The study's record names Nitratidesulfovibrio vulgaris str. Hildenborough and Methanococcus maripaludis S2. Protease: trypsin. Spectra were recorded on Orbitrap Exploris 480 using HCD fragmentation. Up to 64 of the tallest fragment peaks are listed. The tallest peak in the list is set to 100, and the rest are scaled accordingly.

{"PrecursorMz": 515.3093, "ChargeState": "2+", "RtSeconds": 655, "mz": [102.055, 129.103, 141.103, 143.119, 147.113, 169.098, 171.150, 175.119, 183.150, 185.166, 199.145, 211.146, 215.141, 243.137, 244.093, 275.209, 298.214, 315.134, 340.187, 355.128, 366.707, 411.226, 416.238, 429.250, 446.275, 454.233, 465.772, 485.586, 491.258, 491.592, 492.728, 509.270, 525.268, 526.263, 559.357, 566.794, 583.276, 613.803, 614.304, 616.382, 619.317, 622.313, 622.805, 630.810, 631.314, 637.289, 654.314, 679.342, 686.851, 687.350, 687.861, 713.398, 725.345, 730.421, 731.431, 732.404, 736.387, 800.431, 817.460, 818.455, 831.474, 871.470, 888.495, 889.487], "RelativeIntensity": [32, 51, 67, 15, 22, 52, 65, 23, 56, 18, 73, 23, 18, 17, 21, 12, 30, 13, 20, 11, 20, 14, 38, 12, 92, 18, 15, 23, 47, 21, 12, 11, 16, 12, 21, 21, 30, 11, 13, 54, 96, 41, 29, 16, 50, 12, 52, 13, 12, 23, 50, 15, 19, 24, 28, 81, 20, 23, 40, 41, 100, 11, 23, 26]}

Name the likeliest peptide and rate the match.
* VVVLGDGSKR [99%]

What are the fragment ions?
m/z 171.150: a_2
m/z 175.119: y_1
m/z 199.145: b_2
m/z 298.214: b_3
m/z 366.707: y_7 2+
m/z 416.238: y_8 2+
m/z 465.772: y_9 2+
m/z 619.317: y_6
m/z 732.404: y_7
m/z 831.474: y_8
Another precursor seems to contribute: APIENEASNGLGNKK (3+), giving y_1 147.113, b_2 169.098, y_2 275.209, b_4 411.226, y_4 446.275, b_5 525.268, y_5 559.357, y_6 616.382, b_6 654.314, b_7 725.345, y_7 730.421, y_8 817.460, y_9 888.495